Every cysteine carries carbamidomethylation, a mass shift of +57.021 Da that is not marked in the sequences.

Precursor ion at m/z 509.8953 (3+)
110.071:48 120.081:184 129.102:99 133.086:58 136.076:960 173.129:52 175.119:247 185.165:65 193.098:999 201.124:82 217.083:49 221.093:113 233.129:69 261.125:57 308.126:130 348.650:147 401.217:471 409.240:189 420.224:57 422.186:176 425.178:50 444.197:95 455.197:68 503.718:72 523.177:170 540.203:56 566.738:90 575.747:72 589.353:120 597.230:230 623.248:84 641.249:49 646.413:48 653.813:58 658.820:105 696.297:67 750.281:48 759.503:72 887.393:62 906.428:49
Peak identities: y1 (175.119); y3 (401.217); y4 (540.203); y5 (641.249); y7 (887.393); y7^2 (444.197); b2 (221.093); y4-NH3 (523.177); a2 (193.098); IS-CO internal (173.129); IS internal (201.124); SGY internal (308.126); SGYF internal (455.197); immonium F (120.081); immonium Y (136.076)
Proposed sequence: GYISGYFVTDPER and an aluminium ion in place of three protons (+23.958 Da), position not fixed by the fragments (90%)
Protein: Chaperonin GroEL 2 (groEL2, P9WPE7)
Location: 196-208
Protein's organism: Mycobacterium tuberculosis

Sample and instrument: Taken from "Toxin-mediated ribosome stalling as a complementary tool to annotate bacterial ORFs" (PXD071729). Biological source: Mycobacterium tuberculosis H37Rv. Protease for the digest: trypsin. The mass spectrometer was Orbitrap Eclipse.